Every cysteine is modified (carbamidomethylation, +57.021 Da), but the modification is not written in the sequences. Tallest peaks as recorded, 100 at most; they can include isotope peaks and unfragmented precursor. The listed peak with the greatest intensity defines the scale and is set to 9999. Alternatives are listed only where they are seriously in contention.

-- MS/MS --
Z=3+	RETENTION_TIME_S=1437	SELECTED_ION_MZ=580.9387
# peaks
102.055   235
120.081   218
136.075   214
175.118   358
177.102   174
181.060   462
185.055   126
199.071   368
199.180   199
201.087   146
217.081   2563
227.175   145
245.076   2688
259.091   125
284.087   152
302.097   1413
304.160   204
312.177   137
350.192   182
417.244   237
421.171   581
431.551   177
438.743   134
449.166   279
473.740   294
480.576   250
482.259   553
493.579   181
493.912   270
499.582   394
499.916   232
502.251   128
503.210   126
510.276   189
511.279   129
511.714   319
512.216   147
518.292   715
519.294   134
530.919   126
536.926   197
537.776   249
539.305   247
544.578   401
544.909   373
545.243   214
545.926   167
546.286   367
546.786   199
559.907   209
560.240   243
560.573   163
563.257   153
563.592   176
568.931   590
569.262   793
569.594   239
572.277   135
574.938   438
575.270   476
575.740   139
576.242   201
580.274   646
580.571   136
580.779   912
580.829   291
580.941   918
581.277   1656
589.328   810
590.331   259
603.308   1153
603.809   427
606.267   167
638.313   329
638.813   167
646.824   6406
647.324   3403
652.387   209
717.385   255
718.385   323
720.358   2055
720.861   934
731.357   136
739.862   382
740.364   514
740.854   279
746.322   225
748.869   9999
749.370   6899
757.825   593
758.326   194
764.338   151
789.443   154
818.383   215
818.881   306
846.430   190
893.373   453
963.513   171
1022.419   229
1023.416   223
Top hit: DEGFSNQSSHLQVHR
Probability correct: 99%
Could also be: nothing close
PTMs: none | Theoretical neutral mass: 1739.7976 Da | Precursor mass error: -1.9 ppm | Bond coverage: 12 of 14 | Order taken from the database: D1-E2, Q12-V13
Explained peaks: 102.055 (imm E) | 120.081 (imm F) | 175.118 (y1) | 217.081 (a2) | 245.076 (b2) | 284.087 (b3-H2O) | 302.097 (b3) | 312.177 (y2) | 421.171 (a4) | 438.743 (y7++) | 449.166 (b4) | 473.740 (y8-NH3++) | 480.576 (y12+++) | 482.259 (y8++) | 499.582 (y13+++) | 499.916 (y13+++ isotope) | 537.776 (y9-NH3++) | 539.305 (y4) | 546.286 (y9++) | 546.786 (y9++ isotope) | 574.938 (p-H2O+++) | 575.270 (p-H2O+++ isotope) | 580.941 (p+++) | 581.277 (p+++ isotope) | 603.308 (y10++) | 603.809 (y10++ isotope) | 638.313 (y11-NH3++) | 638.813 (y11-NH3++ isotope) | 646.824 (y11++) | 647.324 (y11++ isotope) | 652.387 (y5) | 720.358 (y12++) | 720.861 (y12++ isotope) | 739.862 (y13-H2O++) | 740.364 (y13-H2O++ isotope) | 748.869 (y13++) | 749.370 (y13++ isotope) | 789.443 (y6) | 963.513 (y8)

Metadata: Recorded for this sample: run type: standard. Fragmentation used: HCD. The peptides are synthetic standards.